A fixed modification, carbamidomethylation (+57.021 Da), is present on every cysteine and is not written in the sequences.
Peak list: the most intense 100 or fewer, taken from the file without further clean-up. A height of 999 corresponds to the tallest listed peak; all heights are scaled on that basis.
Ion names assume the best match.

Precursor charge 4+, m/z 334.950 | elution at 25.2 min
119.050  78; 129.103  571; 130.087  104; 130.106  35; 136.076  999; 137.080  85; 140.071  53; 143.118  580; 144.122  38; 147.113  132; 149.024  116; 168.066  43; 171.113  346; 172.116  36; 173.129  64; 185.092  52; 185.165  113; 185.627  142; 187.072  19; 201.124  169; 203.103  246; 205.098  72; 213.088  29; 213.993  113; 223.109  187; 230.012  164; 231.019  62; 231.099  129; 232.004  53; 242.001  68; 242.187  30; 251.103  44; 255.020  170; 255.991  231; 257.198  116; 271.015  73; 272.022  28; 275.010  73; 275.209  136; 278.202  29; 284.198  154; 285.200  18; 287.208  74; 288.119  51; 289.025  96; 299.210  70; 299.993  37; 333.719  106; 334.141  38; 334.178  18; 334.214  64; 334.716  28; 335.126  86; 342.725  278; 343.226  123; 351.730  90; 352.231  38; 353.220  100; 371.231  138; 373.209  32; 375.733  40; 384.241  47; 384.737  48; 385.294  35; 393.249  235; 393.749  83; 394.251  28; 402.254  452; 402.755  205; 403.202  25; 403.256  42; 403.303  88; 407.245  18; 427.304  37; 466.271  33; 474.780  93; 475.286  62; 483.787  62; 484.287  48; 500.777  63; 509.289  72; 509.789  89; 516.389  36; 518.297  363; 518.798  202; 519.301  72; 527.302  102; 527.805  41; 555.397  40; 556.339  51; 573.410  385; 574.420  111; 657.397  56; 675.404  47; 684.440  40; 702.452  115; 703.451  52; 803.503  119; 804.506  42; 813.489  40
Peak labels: y1 +K = 147.113; y2 +K = 275.209; y3 +K = 403.303; y4 +L = 516.389; y5 +G = 573.410; y5++ = 287.208; y6 +E = 702.452; y6++ = 351.730; y7 +T = 803.503; y7++ = 402.254; y8++ +Y = 483.787; y9++ +S = 527.302; b2 +AV = 171.113; b3 +I = 284.198; b4 +S = 371.231; y1-H2O = 129.103; y1-NH3 = 130.087; y2-H2O = 257.198; y3-H2O = 385.294; y6-H2O = 684.440; y6-H2O++ = 342.725; y7-H2O++ = 393.249; y8-H2O++ = 474.780; y9-H2O++ = 518.297; b4-H2O = 353.220; a2 = 143.118; internal IS-CO = 173.129; internal EG = 187.072; internal IS = 201.124; internal TE-CO = 203.103; internal TE-H2O = 213.088; internal SY-CO = 223.109; internal TE = 231.099; internal LK = 242.187; internal SY = 251.103; internal TEG = 288.119; internal GLK = 299.210; internal GLKK = 427.304; Y immonium = 136.076; y1-H2O isotope = 130.106; Y immonium isotope = 137.080; a2 isotope = 144.122; b2 isotope = 172.116; b3 isotope = 285.200; y6-H2O++ isotope = 343.226; y6++ isotope = 352.231; y7-H2O++ isotope = 393.749; y7-H2O++ 2nd isotope = 394.251; y7++ isotope = 402.755; y7++ 2nd isotope = 403.256; y8-H2O++ isotope = 475.286; y8++ isotope = 484.287; y9-H2O++ isotope = 518.798; y9-H2O++ 2nd isotope = 519.301; y9++ isotope = 527.805; y6 isotope = 703.451; y7 isotope = 804.506
Peptide call: AVISYTEGLKKK (90%)
Mods: none; Formula: C61H105N15O18; Taxon: Homo sapiens

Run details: The sample was taken from Homo sapiens. Proteolysis was carried out with trypsin. Ion dissociation was performed by HCD.